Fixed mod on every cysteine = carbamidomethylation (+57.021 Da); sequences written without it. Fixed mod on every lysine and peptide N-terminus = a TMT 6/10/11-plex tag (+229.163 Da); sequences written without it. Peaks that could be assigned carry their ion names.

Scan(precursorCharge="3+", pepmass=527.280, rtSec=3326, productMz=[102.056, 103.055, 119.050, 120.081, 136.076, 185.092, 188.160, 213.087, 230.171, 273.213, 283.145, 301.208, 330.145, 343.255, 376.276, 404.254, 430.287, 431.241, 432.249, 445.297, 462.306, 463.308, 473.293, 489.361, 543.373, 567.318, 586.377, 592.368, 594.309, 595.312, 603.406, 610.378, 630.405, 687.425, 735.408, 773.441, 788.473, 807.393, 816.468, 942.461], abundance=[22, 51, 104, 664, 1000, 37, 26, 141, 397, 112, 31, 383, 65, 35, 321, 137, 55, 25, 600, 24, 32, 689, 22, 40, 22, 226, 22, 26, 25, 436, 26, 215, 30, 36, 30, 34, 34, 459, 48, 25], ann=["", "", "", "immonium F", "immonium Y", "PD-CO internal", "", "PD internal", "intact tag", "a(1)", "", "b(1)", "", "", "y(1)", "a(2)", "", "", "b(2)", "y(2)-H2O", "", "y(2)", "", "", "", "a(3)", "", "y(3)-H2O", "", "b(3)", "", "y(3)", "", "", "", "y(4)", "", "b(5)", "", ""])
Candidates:
- AMYPDYFSK (0.99)
PTMs: only the fixed ones
Molecular formula: C69[13C]8H112N12[15N]2O19S
Theoretical neutral mass: 1578.8158 Da
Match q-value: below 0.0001
Protein match: NADH dehydrogenase [ubiquinone] 1 beta subcomplex subunit 9 (Ndufb9, Q9CQJ8)
Position in protein: 113-121
Measured neutral mass: 1578.818 Da
Residues whose order the peaks leave open: P4-D5
Probably mixed in: LSISGEYNLK/3 at m/z 527.98, with b(2) 430.29, y(2) 489.36, b(3) 543.37, y(3) 603.41, b(4) 630.41, b(5) 687.43, b(6) 816.47

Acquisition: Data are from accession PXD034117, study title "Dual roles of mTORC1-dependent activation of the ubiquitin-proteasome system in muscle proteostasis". organism=Mus musculus. Sample conditions: material: skeletal muscle. enzyme=trypsin. Source instrument: Q Exactive HF.